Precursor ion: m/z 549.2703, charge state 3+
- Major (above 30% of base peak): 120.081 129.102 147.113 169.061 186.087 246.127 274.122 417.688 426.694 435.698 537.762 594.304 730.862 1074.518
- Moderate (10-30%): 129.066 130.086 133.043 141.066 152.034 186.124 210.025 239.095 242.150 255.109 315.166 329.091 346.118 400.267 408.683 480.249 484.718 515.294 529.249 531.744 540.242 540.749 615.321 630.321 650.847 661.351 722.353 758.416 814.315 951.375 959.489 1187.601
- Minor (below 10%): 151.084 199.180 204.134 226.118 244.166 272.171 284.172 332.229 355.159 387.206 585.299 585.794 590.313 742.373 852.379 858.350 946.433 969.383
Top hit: GQC[Carbamidomethyl]IIN[Deamidated]SNKDDRPK 99%
Mods: carbamidomethylation on C3 and deamidation on N6; Calculated monoisotopic mass: 1644.7890 Da; Error: +0.1 ppm; Backbone bonds with an ion: 11 of 13; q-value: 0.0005; Organism: Homo sapiens; Neutral mass: 1644.789 Da; Order not shown by the fragments: G1-Q2, S7-N8
Labelled peaks:
- y1-H2O, 129.10
- y1-NH3, 130.09
- imm(C(cam)), 133.04
- y1, 147.11
- b2-NH3, 169.06
- b2, 186.09
- y2, 244.17
- b3-NH3, 329.09
- b3, 346.12
- int(C[Carbamidomethyl]II), 387.21
- y3, 400.27
- y8 2+, 480.25
- y4, 515.29
- y9-NH3 2+, 529.25
- y9 2+, 537.76
- y10-H2O 2+, 585.30
- y10-NH3 2+, 585.79
- y10 2+, 594.30
- y5, 630.32
- y11 2+, 650.85
- y12-NH3 2+, 722.35
- y12 2+, 730.86
- y6, 758.42
- y8, 959.49
- y9, 1074.52
- y10, 1187.60

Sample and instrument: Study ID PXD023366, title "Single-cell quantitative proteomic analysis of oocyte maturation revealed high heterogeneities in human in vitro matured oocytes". Sample organism: Homo sapiens. Recorded for this sample: material: oocyte (single cell); time: metaphase II; treatment: in vivo maturation. enzyme=trypsin. Data were collected with HCD fragmentation on Q Exactive HF.